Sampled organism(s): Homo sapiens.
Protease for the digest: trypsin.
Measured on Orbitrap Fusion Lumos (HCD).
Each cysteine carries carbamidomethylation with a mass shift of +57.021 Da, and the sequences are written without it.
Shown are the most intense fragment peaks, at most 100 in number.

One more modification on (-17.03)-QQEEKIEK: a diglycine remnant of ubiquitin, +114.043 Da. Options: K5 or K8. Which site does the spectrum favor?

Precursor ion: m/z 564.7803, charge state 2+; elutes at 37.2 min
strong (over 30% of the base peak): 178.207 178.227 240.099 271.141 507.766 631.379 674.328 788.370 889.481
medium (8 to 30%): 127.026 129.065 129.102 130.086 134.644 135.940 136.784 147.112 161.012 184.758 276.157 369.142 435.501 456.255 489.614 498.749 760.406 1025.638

y1 at 147.112 and y2 at 276.157: consistent with K5, not with K8. Result: site K5, (-17.03)-QQEEK(+114.04)IEK.

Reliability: almost certain
Fragment annotation:
mz,ion
147.112,y1
276.157,y2
631.379,y4
240.099,b2
369.142,b3
129.102,y1-18
130.086,y1-17